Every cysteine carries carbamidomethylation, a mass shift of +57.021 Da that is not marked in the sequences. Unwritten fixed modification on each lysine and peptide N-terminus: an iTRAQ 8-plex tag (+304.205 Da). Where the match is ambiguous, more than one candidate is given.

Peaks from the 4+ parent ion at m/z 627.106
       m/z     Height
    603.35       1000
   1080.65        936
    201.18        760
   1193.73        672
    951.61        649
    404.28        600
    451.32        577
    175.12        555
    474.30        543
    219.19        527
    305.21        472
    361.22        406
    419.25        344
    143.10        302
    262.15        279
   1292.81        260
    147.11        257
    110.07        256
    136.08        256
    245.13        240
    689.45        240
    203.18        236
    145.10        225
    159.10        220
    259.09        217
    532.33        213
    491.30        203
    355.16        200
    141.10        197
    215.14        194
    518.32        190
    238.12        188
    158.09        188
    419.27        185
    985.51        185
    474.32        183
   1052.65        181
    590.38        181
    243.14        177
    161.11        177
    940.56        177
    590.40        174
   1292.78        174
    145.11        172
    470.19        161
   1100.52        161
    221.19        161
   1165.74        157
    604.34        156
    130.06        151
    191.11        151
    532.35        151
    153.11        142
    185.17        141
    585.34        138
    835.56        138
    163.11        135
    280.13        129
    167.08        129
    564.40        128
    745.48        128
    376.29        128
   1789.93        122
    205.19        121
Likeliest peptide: VKDELIVDGN[Ammonia-loss]DIELVSR
Match confidence: likely, 70%
Runners-up: something else - long shot, 30%
Fragment annotation:
158.09  y1-NH3
175.12  y1
245.13  y2-NH3
262.15  y2
305.21  tag ion
361.22  y3
376.29  a1
404.28  b1
474.30  y4
585.34  y5-H2O
603.35  y5
951.61  b3
985.51  y9
1080.65  b4
1100.52  y10
1165.74  a5
1193.73  b5

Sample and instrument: The biological source of the sample is Arachis hypogaea. Proteins were digested with trypsin. The mass spectrometer was TripleTOF 5600.